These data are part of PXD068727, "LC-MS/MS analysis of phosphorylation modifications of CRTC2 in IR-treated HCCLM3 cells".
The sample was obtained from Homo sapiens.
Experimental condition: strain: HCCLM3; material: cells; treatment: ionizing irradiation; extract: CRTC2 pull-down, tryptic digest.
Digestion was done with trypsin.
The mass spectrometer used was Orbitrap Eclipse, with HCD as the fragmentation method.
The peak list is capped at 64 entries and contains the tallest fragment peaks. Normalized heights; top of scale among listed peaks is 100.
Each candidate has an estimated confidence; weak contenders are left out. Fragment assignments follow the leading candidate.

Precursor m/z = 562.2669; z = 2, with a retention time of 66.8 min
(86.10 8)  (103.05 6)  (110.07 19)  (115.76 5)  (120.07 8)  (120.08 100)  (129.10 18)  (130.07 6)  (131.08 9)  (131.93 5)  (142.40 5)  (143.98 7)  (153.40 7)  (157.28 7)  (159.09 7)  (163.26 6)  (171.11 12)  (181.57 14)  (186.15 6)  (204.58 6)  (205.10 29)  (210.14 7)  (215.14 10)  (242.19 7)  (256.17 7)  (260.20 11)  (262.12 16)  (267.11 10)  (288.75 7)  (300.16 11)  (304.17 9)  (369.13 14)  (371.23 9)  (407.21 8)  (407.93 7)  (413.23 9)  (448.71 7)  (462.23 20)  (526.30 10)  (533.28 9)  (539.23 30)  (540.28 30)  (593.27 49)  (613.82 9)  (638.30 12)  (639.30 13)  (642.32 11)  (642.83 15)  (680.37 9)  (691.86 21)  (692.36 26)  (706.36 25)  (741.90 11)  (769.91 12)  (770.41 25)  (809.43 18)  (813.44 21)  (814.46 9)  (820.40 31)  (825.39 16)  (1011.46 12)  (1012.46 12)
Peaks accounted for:
* 369.13 = y2 +C[Cysteinyl]K
* 539.23 = y4 +GL
* 638.30 = y5 +V
* 171.11 = b2 +LG
* 300.16 = b3 +E
* 642.32 = b6 +WVG
* 129.10 = y1-H2O
* 86.10 = immonium L/I
* 159.09 = immonium W
Call: LGEWVGLC[Cysteinyl]K
Certainty: 40%